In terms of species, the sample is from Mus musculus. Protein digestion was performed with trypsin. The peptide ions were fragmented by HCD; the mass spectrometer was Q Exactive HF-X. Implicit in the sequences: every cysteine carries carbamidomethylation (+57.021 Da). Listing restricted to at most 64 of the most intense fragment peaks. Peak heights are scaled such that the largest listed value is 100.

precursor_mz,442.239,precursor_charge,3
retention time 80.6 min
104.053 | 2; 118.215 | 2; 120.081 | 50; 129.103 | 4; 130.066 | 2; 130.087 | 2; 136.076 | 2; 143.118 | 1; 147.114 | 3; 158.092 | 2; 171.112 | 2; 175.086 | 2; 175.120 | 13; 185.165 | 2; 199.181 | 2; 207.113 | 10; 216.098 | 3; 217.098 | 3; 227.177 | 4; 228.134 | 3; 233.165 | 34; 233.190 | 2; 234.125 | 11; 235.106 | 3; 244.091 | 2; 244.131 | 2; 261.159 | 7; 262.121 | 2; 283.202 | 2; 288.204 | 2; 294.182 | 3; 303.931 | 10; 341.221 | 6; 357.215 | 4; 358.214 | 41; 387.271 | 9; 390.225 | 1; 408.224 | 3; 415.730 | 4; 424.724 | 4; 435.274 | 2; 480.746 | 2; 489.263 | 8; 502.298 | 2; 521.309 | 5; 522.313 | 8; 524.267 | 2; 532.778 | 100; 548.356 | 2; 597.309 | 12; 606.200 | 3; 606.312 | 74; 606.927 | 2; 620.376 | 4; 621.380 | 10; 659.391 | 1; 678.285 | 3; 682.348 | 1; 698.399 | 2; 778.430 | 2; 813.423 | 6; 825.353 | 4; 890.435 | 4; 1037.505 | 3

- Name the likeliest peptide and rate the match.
  IFSFDGRDVLR
Match confidence: confident, 99%

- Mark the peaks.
  y1	175.120
y2	288.204
y3	387.271
y4	502.298
y6^2+	358.214
y7^2+	415.730
y8^2+	489.263
y9^2+	532.778
y10^2+	606.312
b2	261.159
b9	1037.505
y1-NH3	158.092
y6-NH3	698.399
y7-NH3	813.423
y8-NH3^2+	480.746
y9-NH3^2+	524.267
y10-H2O^2+	597.309
a2	233.165
int FS-CO	207.113
int FS-H2O	217.098
int FS	235.106
imm. F	120.081

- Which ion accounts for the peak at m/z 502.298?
  The signal at m/z 502.298 is annotated y4: the last 4 residues (DVLR), charge 1+.

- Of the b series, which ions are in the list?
  b2 and b9.

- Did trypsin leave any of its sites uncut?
  Uncut after R7; total 1.